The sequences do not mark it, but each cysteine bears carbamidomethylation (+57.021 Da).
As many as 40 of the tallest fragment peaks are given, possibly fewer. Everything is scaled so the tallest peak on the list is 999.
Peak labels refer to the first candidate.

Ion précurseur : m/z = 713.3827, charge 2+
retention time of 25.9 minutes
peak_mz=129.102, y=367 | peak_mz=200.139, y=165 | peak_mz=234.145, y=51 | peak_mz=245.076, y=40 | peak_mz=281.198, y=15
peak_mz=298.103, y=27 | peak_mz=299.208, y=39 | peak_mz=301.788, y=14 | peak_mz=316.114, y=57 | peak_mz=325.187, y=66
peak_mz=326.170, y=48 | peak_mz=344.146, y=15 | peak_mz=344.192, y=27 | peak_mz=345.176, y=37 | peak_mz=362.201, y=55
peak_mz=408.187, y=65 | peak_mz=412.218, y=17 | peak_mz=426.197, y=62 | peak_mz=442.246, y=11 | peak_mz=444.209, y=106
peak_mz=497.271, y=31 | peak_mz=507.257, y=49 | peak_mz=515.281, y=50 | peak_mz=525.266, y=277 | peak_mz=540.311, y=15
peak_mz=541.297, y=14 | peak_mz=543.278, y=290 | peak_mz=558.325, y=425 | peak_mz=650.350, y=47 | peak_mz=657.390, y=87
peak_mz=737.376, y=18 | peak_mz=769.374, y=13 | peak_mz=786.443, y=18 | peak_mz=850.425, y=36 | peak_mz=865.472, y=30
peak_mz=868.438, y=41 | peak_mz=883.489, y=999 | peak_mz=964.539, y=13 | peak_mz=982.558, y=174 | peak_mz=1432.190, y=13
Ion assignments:
| m/z | ion |
|---|---|
| 234.145 | y2+ +SK |
| 362.201 | y3+ +Q |
| 558.325 | y5+ +PV |
| 657.390 | y6+ +V |
| 786.443 | y7+ +E |
| 883.489 | y8+ +P |
| 442.246 | y8++ |
| 982.558 | y9+ +V |
| 245.076 | b2+ +ED |
| 316.114 | b3+ +A |
| 444.209 | b4+ +K |
| 543.278 | b5+ +V |
| 769.374 | b7+ +PE |
| 868.438 | b8+ +V |
| 129.102 | y1-H2O+ |
| 344.192 | y3-H2O+ |
| 345.176 | y3-NH3+ |
| 540.311 | y5-H2O+ |
| 541.297 | y5-NH3+ |
| 865.472 | y8-H2O+ |
| 964.539 | y9-H2O+ |
| 298.103 | b3-H2O+ |
| 426.197 | b4-H2O+ |
| 525.266 | b5-H2O+ |
| 850.425 | b8-H2O+ |
| 515.281 | a5+ |
| 200.139 | internal AK |
| 299.208 | internal AKV |
| 325.187 | internal PVQ |
| 326.170 | internal VPE |
| 412.218 | internal PVQS |
| 650.350 | internal PEVPVQ |
Call: EDAKVPEVPVQSK, 0.99
Modified residues: none
Formula: C62H104N16O22
Calculated monoisotopic mass: 1424.7511 Da
Mass error: -0.2 ppm
Matched intensity: 94%
Backbone bonds with an ion: 9 of 12
Protein: Uncharacterized protein (SMACR_03978, A0A8S9A0S3)
Residues: 337-349
Taxon: Sordaria macrospora

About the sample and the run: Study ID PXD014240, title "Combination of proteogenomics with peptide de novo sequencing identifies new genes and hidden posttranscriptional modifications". The biological source of the sample is Sordaria macrospora. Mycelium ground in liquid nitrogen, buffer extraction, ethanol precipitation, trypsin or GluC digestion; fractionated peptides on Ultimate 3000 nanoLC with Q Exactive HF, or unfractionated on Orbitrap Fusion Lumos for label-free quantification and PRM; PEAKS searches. The sample: strain: R19027 (wild type); genotype: wild type; genome: PRJNA391581; material: mycelium; time: 7 days; medium: BMM liquid medium; method: trypsin digestion, pH 8. The digesting enzyme was trypsin.